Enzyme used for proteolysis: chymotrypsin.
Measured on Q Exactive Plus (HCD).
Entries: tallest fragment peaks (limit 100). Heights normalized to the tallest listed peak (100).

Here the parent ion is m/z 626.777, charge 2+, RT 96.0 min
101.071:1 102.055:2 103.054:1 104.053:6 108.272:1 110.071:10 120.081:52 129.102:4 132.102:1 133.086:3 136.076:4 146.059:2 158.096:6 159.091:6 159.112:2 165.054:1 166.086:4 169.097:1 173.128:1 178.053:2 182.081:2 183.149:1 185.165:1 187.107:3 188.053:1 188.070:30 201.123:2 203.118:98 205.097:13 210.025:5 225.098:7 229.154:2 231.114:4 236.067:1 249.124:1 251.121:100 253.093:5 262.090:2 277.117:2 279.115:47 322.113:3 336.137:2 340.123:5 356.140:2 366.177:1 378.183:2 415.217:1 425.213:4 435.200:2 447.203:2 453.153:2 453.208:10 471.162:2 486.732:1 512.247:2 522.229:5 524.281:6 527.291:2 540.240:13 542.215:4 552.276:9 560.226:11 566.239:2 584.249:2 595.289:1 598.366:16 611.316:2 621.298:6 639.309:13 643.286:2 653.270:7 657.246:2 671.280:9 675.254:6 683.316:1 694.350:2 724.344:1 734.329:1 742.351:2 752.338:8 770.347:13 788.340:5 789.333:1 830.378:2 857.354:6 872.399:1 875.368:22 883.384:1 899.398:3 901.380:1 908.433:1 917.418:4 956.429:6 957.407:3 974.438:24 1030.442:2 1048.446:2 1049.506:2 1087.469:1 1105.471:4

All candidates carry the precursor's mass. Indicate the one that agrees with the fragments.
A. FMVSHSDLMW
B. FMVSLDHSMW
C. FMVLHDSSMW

B, sequence FMVSLDHSMW.

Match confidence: 99%
Ion assignments: imm(M) = 104.053; imm(H) = 110.071; imm(F) = 120.081; imm(W) = 159.091; int(VS-CO) = 159.112; int(VS-H2O) = 169.097; int(SL-CO) = 173.128; int(VS) = 187.107; int(SL) = 201.123; y1 = 205.097; int(HS) = 225.098; int(MV) = 231.114; a2 = 251.121; int(DH) = 253.093; b2 = 279.115; int(DHS-H2O) = 322.113; y2 = 336.137; int(DHS) = 340.123; int(HSM) = 356.140; int(LDH) = 366.177; b3 = 378.183; int(VSLD) = 415.217; b4-H2O = 447.203; int(SLDH) = 453.208; int(DHSM) = 471.162; y4-H2O = 542.215; y4 = 560.226; y5-H2O = 657.246; y5 = 675.254; y6 = 788.340; b7 = 830.378; y7-H2O = 857.354; y7 = 875.368; b8-H2O = 899.398; b8 = 917.418; y8-H2O = 956.429; y8 = 974.438; b9-H2O = 1030.442; b9 = 1048.446; y9-H2O = 1087.469; y9 = 1105.471